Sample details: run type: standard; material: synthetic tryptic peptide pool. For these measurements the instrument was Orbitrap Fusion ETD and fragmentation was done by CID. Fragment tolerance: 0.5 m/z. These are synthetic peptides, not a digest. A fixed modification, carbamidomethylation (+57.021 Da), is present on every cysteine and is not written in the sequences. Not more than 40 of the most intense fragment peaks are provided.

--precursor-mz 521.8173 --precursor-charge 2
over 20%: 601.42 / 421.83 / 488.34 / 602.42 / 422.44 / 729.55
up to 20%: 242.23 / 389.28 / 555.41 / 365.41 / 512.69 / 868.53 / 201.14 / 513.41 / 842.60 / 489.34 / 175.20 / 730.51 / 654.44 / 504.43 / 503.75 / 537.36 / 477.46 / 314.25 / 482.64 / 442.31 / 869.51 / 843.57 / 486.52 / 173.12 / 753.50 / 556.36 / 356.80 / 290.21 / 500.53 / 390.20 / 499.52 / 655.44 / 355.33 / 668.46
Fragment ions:
175.20: y1 +R
290.21: y2 +D
389.28: y3 +V
488.34: y4 +V
601.42: y5 +L
729.55: y6 +K
365.41: y6^2
842.60: y7 +L
421.83: y7^2
486.52: y8^2 +E
201.14: b2 +AE
314.25: b3 +L
442.31: b4 +K
555.41: b5 +L
654.44: b6 +V
753.50: b7 +V
868.53: b8 +D
537.36: b5-18
173.12: a2
512.69: parent-18^2
390.20: y3+i
489.34: y4+i
556.36: b5+i
602.42: y5+i
655.44: b6+i
730.51: y6+i
843.57: y7+i
869.51: b8+i
Best match: AELKLVVDR
How sure: 99%
Mods: none
Monoisotopic mass: 1041.6182 Da
Matched intensity: 82%
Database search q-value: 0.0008
Observed mass: 1041.620 Da
Order not fixed by the main ion series: none